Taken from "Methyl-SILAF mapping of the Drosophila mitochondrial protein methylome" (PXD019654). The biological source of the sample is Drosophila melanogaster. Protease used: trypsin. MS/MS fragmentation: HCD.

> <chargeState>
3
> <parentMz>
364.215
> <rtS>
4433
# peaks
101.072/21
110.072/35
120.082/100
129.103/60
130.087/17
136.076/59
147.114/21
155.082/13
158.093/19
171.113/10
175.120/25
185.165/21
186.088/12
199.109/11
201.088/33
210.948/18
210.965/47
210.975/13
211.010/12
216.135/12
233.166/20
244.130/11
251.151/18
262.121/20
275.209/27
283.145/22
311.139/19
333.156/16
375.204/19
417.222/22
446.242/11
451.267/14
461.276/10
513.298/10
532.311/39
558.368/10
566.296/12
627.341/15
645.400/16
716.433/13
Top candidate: LFNALAADKK
Posterior probability: 0.99
Runners-up: none close
Formula: C50H83N13O14; Monoisotopic mass: 1089.6182 Da; Cleavages seen: 6 of 9; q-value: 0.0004; Precursor neutral mass: 1089.623 Da
Fragment ions:
| m/z | ion |
|---|---|
| 120.082 | imm. F |
| 129.103 | y1-H2O |
| 130.087 | y1-NH3 |
| 147.114 | y1 |
| 233.166 | a2 |
| 275.209 | y2 |
| 333.156 | int(FNA) |
| 375.204 | b3 |
| 446.242 | b4 |
| 461.276 | y4 |
| 532.311 | y5 |
| 645.400 | y6 |
| 716.433 | y7 |